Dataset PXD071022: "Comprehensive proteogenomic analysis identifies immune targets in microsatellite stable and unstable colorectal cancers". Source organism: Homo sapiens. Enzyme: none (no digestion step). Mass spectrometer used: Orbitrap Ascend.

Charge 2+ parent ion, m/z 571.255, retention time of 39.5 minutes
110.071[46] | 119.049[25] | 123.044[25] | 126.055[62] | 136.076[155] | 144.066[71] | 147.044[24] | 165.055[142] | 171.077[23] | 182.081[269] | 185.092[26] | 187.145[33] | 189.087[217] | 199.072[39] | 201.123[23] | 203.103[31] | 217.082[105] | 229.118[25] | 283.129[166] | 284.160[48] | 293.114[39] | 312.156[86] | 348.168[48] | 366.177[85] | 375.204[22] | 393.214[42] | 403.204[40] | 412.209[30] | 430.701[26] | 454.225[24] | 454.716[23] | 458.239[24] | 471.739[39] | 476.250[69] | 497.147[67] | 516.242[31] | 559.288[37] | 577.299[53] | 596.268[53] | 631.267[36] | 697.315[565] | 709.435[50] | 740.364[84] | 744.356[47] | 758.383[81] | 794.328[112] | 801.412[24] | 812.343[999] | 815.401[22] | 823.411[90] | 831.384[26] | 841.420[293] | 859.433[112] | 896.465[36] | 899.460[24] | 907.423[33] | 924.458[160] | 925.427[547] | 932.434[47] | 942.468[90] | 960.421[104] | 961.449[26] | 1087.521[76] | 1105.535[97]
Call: DTIDTREEY, probability 0.99
Cleavages seen: 6 of 8
From protein: Kin of IRRE-like protein 1 (KIRREL1, Q96J84)
Location: 588-596
Species: Homo sapiens
Observed mass: 1140.495 Da
Peak identities:
182.081  y1
596.268  y4
697.315  y5
812.343  y6
925.427  y7
217.082  b2
831.384  b7
960.421  b8
293.114  y2-H2O
794.328  y6-H2O
907.423  y7-H2O
199.072  b2-H2O
312.156  b3-H2O
189.087  a2
932.434  a8
201.123  internal-ID-CO
229.118  internal-ID
516.242  internal-TREE
136.076  immonium Y